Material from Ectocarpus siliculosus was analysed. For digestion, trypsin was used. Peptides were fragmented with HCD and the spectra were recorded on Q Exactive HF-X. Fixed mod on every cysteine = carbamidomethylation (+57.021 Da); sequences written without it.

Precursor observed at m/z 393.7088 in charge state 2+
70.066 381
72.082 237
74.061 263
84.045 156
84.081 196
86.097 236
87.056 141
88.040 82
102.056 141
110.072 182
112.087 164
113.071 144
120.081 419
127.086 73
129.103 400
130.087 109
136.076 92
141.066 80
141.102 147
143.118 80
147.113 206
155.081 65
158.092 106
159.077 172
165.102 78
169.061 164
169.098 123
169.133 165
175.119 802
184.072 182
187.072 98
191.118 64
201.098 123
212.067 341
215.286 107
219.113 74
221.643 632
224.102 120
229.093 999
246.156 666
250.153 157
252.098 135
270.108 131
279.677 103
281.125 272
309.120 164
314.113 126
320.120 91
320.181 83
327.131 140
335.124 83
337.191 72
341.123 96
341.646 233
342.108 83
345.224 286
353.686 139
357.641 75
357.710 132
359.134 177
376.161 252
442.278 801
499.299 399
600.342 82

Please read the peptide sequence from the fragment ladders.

The precursor has m/z 393.7088 and charge 2+, which gives a neutral mass of 785.403 Da.

y fragments, read from the C-terminus, starting with one water and one proton (19.018):
y1 175.119: +156.101 = R
y2 246.156: +71.037 = A
y3 345.224: +99.068 = V
y4 442.278: +97.054 = P
y5 499.299: +57.021 = G
y6 600.342: +101.043 = T
Last y ion to MH+: 186.07 = possibly W, or A + D, or E + G (order not shown)

Result: [186.07 Da]TGPVAR, incomplete where a mass is shown.

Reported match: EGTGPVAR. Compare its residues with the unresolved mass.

Gap 186.07 -> EG (186.064)
Its calculated mass is 785.403 Da, and the precursor gives 785.403.

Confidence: 99%
Fragment ions:
| m/z | ion |
|---|---|
| 70.066 | imm. P |
| 72.082 | imm. V |
| 74.061 | imm. T |
| 84.045 | imm. E-H2O |
| 102.056 | a1+ |
| 112.087 | imm. R-NH3 |
| 127.086 | internal-GP-CO |
| 155.081 | internal-GP |
| 158.092 | y1-NH3+ |
| 159.077 | a2+ |
| 169.061 | b2-H2O+ |
| 175.119 | y1+ |
| 187.072 | b2+ |
| 221.643 | y4++ |
| 246.156 | y2+ |
| 250.153 | y5++ |
| 270.108 | b3-H2O+ |
| 320.181 | y7-H2O++ |
| 327.131 | b4-H2O+ |
| 345.224 | y3+ |
| 442.278 | y4+ |
| 499.299 | y5+ |
| 600.342 | y6+ |